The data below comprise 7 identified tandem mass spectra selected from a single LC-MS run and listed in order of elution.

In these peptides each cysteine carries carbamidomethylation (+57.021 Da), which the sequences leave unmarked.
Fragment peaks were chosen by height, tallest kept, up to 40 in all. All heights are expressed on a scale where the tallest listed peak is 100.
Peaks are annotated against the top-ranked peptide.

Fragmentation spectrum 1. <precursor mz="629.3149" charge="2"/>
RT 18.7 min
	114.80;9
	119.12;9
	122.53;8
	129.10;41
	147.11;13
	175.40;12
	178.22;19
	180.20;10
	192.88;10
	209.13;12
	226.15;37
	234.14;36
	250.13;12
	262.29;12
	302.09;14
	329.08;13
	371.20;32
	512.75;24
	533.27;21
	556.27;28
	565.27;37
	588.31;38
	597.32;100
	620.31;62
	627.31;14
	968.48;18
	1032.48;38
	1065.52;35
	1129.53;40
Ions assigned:
129.10  y1-H2O
147.11  y1
209.13  b2-NH3
226.15  b2
234.14  y2
371.20  y3
512.75  b9 2+
533.27  y10-CH4SO 2+
556.27  b10 2+
565.27  y10 2+
597.32  p-CH4SO 2+
620.31  p-H2O 2+
627.31  b6
968.48  y9-CH4SO
1032.48  y9
1129.53  y10
Candidates:
1) KPSQADM[+15.9949]LHSK, 99%
From protein: Ermin (ERMN, Q8TAM6)
Organism: Homo sapiens

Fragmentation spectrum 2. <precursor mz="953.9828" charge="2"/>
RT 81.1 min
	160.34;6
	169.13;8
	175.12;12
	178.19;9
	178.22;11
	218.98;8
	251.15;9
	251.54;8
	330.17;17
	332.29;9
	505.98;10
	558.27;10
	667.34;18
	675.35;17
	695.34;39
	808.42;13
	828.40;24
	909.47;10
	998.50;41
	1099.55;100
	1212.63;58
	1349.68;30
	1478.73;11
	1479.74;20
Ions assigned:
175.12  y1
251.15  internal HI
330.17  b3
558.27  b5
667.34  a6
675.35  y11 2+
695.34  b6
808.42  b7
828.40  y6
909.47  b8
998.50  y8
1099.55  y9
1212.63  y10
1349.68  y11
1478.73  y12
Candidates:
1) ITDVEHITGLSFYQQR, 99%
From protein: Ectonucleotide pyrophosphatase/phosphodiesterase family member 1 (ENPP1, P22413)
Organism: Homo sapiens

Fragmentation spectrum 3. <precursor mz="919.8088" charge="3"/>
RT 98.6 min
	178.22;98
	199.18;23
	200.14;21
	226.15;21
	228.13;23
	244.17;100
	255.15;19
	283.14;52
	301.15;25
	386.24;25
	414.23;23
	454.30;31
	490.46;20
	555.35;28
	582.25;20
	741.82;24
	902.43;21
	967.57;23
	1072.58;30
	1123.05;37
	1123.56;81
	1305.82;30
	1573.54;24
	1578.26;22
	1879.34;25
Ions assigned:
226.15  y2-H2O
244.17  y2
283.14  b4-H2O
301.15  b4
414.23  b5
454.30  y4
555.35  y5
967.57  y9
1123.05  y20 2+
1123.56  y20 2+ iso1
1305.82  y12
Candidates:
1) GGSVLVTCSTSCDQPKLLGIETPLPK, 90%
From protein: Intercellular adhesion molecule 1 (ICAM1, P05362)
Organism: Homo sapiens

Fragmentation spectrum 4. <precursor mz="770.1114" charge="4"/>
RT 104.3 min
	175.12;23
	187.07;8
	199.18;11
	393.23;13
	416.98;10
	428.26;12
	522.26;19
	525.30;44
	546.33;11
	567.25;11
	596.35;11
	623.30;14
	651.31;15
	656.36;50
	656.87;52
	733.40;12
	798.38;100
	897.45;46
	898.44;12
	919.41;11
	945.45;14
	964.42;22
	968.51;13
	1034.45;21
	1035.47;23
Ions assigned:
175.12  y1
187.07  internal DA
393.23  y3
522.26  y4
623.30  b5
651.31  y5
798.38  y6
897.45  y7
964.42  b8
1034.45  b18 2+
Candidates:
1) LM[+15.9949]HPQPEDPAKESYQDANLVFEEFAR, 90%
From protein: S-arrestin (SAG, P10523)
Organism: Homo sapiens

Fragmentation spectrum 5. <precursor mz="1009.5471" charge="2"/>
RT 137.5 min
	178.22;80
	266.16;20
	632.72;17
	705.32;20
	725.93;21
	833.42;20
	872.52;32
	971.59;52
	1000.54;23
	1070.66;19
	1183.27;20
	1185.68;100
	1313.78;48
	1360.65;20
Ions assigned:
266.16  internal HK
705.32  b6
725.93  y13 2+
833.42  b7
872.52  y8
971.59  y9
1000.54  p-H2O 2+
1070.66  y10
1185.68  y11
1313.78  y12
Candidates:
1) [-17.0265]-QLLDDHKDVVTLLAEGLR, 90%
From protein: Branched-chain alpha-ketoacid dehydrogenase kinase (BCKDK, O14874)
Organism: Homo sapiens

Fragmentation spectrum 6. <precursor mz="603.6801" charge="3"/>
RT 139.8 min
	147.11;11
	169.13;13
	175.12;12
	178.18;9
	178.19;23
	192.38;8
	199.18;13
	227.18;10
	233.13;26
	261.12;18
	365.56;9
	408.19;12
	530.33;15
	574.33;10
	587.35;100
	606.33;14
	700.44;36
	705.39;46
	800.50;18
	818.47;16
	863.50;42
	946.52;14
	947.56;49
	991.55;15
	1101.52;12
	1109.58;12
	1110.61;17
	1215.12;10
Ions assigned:
175.12  y1
199.18  internal LL-CO
227.18  internal LL
530.33  y4
587.35  y5
606.33  b5
700.44  y6
705.39  b6
818.47  b7
863.50  y7
946.52  b8
991.55  y8
1109.58  b9
Candidates:
1) KYNVTVIQYIGELLR, 99%
From protein: Long-chain fatty acid transport protein 2 (SLC27A2, O14975)
Organism: Homo sapiens

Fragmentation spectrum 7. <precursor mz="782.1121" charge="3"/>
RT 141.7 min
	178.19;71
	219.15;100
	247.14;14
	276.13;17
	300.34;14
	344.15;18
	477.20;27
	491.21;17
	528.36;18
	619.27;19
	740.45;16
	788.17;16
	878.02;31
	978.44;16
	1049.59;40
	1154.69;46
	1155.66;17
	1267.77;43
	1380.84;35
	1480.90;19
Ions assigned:
219.15  a2
247.14  b2
276.13  internal FQ
477.20  b4
491.21  internal DDLF
740.45  y14 2+
878.02  y16 2+
1049.59  y19 2+
1154.69  y11
1267.77  y12
1380.84  y13
Candidates:
1) FVDDLFQVILSTSRPVPLAVK, 90%
From protein: Plexin-B1 (PLXNB1, O43157)
Organism: Homo sapiens

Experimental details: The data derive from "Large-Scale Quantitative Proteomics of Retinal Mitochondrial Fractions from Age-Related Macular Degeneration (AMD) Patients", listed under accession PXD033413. Origin (species): Homo sapiens. Recorded for this sample: material: retinal pigment epithelium, organelle-enriched fraction; clinical group: no AMD (Minnesota Grading System stage 1). The digesting enzyme was trypsin. Note that the instrument was Orbitrap Fusion Lumos.